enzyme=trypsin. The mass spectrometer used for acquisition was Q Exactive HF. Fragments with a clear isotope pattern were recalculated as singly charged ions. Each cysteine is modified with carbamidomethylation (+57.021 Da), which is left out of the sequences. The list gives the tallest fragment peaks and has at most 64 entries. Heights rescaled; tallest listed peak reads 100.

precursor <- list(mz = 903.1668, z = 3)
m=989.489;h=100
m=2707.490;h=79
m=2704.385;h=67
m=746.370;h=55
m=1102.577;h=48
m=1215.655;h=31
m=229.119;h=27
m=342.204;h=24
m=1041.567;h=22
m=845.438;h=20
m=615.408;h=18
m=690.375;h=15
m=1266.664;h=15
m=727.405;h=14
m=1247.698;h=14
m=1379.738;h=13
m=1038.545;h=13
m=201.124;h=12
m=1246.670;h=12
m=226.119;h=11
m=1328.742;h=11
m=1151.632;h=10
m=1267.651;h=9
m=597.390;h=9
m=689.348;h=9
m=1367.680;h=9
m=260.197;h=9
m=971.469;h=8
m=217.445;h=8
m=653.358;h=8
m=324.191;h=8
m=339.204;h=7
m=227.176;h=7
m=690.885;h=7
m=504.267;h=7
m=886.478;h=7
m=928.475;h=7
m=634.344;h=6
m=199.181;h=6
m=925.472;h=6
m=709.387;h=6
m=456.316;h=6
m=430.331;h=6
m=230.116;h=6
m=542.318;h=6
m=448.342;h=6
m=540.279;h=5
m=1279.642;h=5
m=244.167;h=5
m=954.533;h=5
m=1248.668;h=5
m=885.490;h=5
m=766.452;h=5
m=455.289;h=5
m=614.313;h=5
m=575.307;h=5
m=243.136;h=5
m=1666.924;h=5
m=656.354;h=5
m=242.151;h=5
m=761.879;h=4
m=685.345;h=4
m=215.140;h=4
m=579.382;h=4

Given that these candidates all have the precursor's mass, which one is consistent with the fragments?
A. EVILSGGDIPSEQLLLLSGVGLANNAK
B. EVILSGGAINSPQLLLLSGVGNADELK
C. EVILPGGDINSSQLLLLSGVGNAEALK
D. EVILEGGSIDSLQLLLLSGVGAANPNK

B.

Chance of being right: 99%
Identified fragments: 199.181 = internal IL-CO | 201.124 = a2 | 215.140 = internal EL-CO | 226.119 = internal PQ | 227.176 = internal IL | 229.119 = b2 | 242.151 = internal QL | 243.136 = internal EL | 260.197 = y2 | 324.191 = b3-H2O | 339.204 = internal PQL | 342.204 = b3 | 455.289 = b4 | 504.267 = y4 | 542.318 = b5 | 575.307 = y5 | 656.354 = b7 | 689.348 = y6 | 709.387 = b8-H2O | 727.405 = b8 | 746.370 = y7 | 845.438 = y8 | 954.533 = b10 | 971.469 = y10-H2O | 989.489 = y10 | 1041.567 = b11 | 1102.577 = y11 | 1215.655 = y12 | 1248.668 = b13-H2O | 1266.664 = b13 | 1328.742 = y13 | 1379.738 = b14 | 1666.924 = y16 | 2707.490 = prec